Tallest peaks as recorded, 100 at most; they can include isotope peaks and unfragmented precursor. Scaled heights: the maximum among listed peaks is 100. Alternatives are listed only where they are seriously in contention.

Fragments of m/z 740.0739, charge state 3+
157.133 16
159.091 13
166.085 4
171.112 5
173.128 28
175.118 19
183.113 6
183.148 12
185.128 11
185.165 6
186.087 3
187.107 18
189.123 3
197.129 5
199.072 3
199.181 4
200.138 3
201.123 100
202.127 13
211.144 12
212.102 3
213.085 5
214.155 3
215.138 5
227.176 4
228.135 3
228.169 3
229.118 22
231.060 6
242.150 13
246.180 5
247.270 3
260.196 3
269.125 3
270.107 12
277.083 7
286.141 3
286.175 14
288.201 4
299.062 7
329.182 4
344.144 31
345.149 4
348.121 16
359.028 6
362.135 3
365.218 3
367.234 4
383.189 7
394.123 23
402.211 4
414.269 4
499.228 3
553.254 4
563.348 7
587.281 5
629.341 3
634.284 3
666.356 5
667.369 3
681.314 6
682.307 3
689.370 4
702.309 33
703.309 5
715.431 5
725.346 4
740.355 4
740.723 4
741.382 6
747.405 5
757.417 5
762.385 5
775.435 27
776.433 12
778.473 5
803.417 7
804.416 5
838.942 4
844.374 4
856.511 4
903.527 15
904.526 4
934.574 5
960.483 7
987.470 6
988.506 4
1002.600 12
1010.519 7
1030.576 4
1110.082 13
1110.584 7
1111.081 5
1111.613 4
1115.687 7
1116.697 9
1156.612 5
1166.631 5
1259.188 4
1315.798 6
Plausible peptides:
  DLDVM[Oxidation]EALSLLVKPDGIFVK - 99%
Formula: C101H168N22O31S | Monoisotopic mass: 2217.1967 Da | Cleavages seen: 10 of 19 | From protein: SET domain-containing protein (PTTT1_LOCUS2480, A0A8J9RY90) | Position in protein: 626-645 | Organism: Phaeodactylum tricornutum
Annotated peaks:
y2: 246.180
y3 2+: 197.129
y5: 563.348
y7: 775.435
y8: 903.527
y9: 1002.600
y10: 1115.687
y12: 1315.798
b2: 229.118
b3: 344.144
y2-H2O: 228.169
y7-H2O: 757.417
a2: 201.123
int PDG: 270.107
int DGI: 286.141
int M[Oxidation]EA: 348.121
int DVM[Oxidation]: 362.135
int PDGI: 383.189
a2 iso1: 202.127
b3 iso1: 345.149
y7 iso1: 776.433
y8 iso1: 904.526

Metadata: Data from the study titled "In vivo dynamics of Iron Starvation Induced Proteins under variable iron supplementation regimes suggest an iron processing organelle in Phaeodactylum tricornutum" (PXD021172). Source organism: Phaeodactylum tricornutum. The sample: material: cells. Proteins were subjected to digestion with trypsin. Spectra were acquired on Q Exactive Plus.